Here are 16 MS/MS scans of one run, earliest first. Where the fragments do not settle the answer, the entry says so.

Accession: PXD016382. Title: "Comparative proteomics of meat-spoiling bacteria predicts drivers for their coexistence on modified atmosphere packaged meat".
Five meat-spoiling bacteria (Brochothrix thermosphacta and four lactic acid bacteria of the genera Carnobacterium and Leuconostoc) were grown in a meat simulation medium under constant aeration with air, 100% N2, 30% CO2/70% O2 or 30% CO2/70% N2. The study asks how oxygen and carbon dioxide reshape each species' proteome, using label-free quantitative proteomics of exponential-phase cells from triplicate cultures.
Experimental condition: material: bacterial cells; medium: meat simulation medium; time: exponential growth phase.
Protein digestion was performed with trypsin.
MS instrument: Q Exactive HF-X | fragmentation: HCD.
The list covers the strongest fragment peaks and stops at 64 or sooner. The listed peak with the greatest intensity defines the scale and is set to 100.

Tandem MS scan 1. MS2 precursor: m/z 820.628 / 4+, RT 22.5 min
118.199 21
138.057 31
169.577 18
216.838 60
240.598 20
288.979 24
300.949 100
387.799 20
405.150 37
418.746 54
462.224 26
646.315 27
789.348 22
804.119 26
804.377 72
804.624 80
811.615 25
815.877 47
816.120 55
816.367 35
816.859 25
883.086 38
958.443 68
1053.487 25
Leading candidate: no reliable match

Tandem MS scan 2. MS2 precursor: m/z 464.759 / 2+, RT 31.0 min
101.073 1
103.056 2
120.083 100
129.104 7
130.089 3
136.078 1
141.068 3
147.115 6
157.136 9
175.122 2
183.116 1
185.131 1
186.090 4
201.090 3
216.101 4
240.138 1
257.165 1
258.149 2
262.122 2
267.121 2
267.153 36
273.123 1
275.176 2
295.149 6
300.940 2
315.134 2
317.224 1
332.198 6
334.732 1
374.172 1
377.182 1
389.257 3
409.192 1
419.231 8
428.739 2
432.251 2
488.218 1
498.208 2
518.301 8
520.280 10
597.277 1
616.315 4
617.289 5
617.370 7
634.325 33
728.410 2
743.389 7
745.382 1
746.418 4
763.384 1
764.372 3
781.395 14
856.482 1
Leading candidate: no peptide assigned

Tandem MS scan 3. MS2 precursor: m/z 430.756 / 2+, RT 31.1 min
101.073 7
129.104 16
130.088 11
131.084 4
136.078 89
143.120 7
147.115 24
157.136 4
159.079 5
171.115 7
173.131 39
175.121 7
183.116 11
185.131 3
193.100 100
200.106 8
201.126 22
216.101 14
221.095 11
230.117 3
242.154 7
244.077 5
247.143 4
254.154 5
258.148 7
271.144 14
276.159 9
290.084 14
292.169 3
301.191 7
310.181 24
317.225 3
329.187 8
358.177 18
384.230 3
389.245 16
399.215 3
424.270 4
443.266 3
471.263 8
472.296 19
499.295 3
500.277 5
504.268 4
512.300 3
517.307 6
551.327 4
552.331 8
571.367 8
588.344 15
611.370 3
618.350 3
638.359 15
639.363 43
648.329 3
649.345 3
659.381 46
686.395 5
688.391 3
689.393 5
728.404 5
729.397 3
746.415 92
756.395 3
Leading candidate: no peptide assigned

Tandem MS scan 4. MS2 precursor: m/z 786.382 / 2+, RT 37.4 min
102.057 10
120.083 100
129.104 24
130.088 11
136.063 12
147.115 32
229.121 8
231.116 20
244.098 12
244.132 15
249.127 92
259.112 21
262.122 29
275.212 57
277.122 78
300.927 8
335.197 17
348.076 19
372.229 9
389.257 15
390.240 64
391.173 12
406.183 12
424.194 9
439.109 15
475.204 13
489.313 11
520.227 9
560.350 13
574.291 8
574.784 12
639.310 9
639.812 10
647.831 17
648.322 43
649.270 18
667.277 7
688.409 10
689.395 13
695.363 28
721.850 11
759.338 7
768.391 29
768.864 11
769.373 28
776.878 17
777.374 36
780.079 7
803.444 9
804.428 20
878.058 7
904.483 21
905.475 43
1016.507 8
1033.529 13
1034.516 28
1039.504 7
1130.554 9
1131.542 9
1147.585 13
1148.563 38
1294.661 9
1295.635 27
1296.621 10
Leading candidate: none found

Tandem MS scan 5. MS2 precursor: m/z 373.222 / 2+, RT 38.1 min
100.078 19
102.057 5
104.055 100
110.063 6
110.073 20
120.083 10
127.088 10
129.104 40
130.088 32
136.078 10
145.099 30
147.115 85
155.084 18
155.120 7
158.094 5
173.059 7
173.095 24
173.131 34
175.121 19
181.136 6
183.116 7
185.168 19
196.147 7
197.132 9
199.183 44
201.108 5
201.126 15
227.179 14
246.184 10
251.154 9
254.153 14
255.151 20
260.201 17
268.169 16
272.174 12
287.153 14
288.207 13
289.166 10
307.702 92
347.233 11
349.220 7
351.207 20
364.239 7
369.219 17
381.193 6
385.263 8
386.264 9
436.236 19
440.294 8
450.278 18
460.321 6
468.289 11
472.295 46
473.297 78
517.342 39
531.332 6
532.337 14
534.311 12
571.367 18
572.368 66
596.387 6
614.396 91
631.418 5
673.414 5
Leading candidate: MPGLTVK, 98%
Explained intensity: 41%
Explained peaks: immonium M at 104.06 | y6++ at 307.70 | y6+ at 614.40 | y1+ at 147.12 | y1-H2O+ at 129.10 | y5+ at 517.34 | y1-NH3+ at 130.09 | int PGLT at 369.22 | int PGL at 268.17 | int PGLTV at 468.29 | y3+ at 347.23 | y2+ at 246.18 | y6-H2O+ at 596.39 | y4+ at 460.32 | a2+ at 201.11

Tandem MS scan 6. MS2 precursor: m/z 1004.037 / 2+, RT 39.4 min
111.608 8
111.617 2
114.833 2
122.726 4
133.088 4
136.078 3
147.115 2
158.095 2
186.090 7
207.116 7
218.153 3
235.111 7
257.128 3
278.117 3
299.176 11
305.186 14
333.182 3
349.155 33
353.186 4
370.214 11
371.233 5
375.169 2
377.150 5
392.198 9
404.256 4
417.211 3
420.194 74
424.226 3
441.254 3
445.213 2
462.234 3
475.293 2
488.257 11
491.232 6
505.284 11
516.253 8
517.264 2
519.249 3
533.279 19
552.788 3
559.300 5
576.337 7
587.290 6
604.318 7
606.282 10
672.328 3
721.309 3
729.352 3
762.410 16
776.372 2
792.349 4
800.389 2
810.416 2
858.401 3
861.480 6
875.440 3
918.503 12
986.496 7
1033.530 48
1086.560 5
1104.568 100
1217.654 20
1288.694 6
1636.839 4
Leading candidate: unassigned

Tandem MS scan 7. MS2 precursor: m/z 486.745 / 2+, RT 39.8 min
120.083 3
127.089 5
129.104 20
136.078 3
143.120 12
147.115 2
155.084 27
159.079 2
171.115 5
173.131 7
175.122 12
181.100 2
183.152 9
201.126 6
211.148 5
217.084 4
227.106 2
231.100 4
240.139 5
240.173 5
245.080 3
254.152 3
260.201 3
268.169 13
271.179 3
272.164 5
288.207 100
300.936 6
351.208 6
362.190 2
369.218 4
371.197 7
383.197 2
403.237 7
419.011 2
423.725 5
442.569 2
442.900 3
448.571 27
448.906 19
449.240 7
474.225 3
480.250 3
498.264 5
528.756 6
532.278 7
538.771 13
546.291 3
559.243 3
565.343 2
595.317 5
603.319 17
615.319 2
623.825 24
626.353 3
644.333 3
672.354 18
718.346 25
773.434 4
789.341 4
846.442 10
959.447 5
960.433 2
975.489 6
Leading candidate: no peptide assigned

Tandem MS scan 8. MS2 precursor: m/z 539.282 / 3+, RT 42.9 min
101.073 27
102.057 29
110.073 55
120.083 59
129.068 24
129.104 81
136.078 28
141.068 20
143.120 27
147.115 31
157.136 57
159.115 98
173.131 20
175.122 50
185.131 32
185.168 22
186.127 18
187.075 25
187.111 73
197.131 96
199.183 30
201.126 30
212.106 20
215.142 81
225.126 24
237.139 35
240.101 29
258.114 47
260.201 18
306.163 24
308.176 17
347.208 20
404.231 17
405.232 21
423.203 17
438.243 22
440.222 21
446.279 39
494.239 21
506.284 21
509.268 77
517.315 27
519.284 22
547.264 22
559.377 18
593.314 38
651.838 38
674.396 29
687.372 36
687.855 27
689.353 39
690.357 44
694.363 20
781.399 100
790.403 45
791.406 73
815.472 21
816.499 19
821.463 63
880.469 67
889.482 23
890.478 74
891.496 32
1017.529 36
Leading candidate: ELADAVHVSTSTVMR, 99%
Explained intensity: 32%
Explained peaks: y7+ at 781.40 | a2+ at 215.14 | y9++ at 509.27 | y8+ at 880.47 | immonium H at 110.07 | y1+ at 175.12 | int ADA at 258.11 | y12++ at 651.84 | y5+ at 593.31 | y9+ at 1017.53 | a1+ at 102.06 | b2-H2O+ at 225.13 | y2+ at 306.16 | y3+ at 405.23 | y4+ at 506.28 | y6+ at 694.36 | int AVH at 308.18 | int DAVH at 423.20

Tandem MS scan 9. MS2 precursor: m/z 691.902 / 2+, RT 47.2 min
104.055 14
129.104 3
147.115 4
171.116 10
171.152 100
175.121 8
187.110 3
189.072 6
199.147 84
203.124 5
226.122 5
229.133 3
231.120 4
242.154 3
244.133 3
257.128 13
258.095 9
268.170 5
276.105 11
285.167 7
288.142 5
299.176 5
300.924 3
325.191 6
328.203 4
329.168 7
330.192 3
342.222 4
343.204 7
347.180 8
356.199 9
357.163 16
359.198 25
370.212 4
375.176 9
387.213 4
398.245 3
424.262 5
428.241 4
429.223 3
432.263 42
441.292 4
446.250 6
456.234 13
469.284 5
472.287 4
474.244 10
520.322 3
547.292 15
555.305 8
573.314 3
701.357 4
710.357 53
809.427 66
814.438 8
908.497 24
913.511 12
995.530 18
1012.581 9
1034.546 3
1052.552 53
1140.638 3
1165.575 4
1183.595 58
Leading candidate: unknown

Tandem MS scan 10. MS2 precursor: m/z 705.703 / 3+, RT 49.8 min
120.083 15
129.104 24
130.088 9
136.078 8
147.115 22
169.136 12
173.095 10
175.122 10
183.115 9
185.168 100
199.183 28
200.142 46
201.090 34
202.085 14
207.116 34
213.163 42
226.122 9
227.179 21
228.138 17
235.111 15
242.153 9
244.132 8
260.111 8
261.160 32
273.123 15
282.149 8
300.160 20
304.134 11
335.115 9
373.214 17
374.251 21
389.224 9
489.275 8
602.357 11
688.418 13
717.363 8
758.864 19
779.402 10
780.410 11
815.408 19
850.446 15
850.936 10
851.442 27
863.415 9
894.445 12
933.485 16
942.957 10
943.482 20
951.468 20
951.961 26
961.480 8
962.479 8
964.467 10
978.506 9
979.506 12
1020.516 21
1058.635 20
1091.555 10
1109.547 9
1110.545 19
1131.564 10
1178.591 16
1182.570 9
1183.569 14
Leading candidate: none found

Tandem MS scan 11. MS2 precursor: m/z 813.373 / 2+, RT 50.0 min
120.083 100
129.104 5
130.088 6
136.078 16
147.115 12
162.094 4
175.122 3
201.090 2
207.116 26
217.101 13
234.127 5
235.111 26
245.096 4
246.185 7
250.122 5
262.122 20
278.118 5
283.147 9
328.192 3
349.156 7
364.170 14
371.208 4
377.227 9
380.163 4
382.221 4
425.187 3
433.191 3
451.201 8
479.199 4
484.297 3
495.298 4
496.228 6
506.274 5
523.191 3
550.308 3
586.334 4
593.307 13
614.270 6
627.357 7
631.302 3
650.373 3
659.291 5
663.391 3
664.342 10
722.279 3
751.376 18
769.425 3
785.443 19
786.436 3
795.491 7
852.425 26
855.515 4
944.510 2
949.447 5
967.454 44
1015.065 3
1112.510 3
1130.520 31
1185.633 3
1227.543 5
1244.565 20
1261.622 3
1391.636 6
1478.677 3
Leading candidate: FSFNYDTSASEMVK, 99%
Explained intensity: 79%
Explained peaks: immonium F at 120.08 | y9+ at 967.45 | y10+ at 1130.52 | a2+ at 207.12 | y8+ at 852.43 | b2+ at 235.11 | int FN at 262.12 | y11+ at 1244.57 | y7+ at 751.38 | immonium Y at 136.08 | b3-H2O+ at 364.17 | b2-H2O+ at 217.10 | y5+ at 593.31 | y1+ at 147.12 | y6+ at 664.34 | y3+ at 377.23 | int SFN at 349.16 | y2+ at 246.19 | y11-NH3++ at 614.27 | b4+ at 496.23 | y12+ at 1391.64 | y1-NH3+ at 130.09 | y9-H2O+ at 949.45 | y1-H2O+ at 129.10 | y11-NH3+ at 1227.54 | int NY-CO at 250.12 | b5+ at 659.29 | int NY at 278.12 | int FN-CO at 234.13 | y4+ at 506.27 | b4-NH3+ at 479.20 | y13+ at 1478.68 | y10-H2O+ at 1112.51 | int FNY at 425.19

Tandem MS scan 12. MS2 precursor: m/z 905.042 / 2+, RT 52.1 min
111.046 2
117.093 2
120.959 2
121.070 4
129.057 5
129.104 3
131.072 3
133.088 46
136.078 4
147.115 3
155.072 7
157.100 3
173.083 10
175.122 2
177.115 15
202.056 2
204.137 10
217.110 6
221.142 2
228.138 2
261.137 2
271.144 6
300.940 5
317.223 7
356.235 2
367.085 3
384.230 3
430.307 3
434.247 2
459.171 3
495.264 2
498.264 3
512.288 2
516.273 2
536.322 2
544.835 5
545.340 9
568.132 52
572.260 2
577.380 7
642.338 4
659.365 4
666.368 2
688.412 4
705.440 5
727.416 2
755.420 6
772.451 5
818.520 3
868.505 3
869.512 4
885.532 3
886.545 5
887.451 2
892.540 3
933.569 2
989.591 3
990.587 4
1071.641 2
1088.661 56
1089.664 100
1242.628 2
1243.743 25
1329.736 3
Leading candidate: none found

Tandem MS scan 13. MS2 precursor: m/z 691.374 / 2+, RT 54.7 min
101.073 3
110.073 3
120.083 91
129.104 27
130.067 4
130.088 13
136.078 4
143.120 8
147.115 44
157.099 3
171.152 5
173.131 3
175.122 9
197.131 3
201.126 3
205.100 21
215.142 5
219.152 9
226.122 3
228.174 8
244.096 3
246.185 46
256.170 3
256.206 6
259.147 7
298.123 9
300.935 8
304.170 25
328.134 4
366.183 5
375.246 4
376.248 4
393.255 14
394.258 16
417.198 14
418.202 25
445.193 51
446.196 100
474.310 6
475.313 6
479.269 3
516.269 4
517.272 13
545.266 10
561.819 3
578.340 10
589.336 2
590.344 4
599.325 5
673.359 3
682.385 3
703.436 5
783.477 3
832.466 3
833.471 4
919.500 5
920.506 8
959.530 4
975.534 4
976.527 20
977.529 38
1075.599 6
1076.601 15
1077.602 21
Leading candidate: no peptide assigned

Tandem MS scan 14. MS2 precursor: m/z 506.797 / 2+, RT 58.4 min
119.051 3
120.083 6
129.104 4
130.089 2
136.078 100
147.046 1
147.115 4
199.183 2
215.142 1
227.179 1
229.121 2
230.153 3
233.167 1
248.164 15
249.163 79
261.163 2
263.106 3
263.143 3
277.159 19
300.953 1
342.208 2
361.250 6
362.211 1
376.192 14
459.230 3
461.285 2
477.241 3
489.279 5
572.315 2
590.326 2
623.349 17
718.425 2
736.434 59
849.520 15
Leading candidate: YLIDFLTK, 95%
Explained intensity: 95%
Explained peaks: immonium Y at 136.08 | a2+ at 249.16 | y6+ at 736.43 | b2+ at 277.16 | y5+ at 623.35 | y7+ at 849.52 | y2+ at 248.16 | int IDF at 376.19 | y3+ at 361.25 | immonium F at 120.08 | int LIDF at 489.28 | y1+ at 147.12 | y1-H2O+ at 129.10 | int DFLT at 477.24 | y2-H2O+ at 230.15 | int DF at 263.11 | int LI-CO at 199.18 | int ID at 229.12 | y6-H2O+ at 718.43 | y1-NH3+ at 130.09 | int FL at 261.16 | int LID at 342.21 | int FL-CO at 233.17 | int LT at 215.14 | int FLT at 362.21 | int LI at 227.18

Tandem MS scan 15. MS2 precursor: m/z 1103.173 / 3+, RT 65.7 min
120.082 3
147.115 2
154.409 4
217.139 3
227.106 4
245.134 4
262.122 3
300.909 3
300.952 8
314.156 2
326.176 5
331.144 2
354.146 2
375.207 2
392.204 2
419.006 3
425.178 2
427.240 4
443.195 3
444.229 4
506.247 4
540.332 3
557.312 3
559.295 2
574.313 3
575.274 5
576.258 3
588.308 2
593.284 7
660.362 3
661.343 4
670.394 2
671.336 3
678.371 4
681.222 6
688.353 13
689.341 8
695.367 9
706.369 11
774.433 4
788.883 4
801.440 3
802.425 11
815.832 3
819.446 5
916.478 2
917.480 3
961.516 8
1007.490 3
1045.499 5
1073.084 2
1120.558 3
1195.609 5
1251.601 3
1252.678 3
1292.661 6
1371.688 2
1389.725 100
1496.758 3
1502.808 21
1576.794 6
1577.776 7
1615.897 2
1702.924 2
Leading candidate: no confident match

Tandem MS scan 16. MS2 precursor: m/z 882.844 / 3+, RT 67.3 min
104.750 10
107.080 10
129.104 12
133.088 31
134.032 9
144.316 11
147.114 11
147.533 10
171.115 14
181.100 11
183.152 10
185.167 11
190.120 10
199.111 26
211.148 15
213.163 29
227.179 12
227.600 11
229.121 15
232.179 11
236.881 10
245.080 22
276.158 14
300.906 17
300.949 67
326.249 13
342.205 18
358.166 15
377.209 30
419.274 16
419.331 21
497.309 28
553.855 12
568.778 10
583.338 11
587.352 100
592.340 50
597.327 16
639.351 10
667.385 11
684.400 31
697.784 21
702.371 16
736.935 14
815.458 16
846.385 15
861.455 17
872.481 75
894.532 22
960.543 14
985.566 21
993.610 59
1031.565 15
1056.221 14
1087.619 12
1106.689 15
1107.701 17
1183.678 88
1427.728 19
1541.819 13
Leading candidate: VLLQETPIVILDEPTIGLDPITEK, 99%
Explained intensity: 66%
Explained peaks: y5+ at 587.35 | y11+ at 1183.68 | y8+ at 872.48 | b9+ at 993.61 | y11++ at 592.34 | b6+ at 684.40 | y3+ at 377.21 | b2+ at 213.16 | int TP at 199.11 | b8+ at 894.53 | int DE at 245.08 | y9+ at 985.57 | y13+ at 1427.73 | int ILD at 342.21 | b10+ isotope at 1107.70 | y7+ at 815.46 | int PTIGLD at 597.33 | y6+ at 702.37 | b10+ at 1106.69 | int LDE at 358.17 | int LD at 229.12 | int PI at 211.15 | int IG at 171.12 | y2+ at 276.16 | b3+ at 326.25 | y1-H2O+ at 129.10 | int LL at 227.18 | int TP-H2O at 181.10 | y1+ at 147.11 | y11-H2O++ at 583.34 | b6-NH3+ at 667.39 | a2+ at 185.17 | int PI-CO at 183.15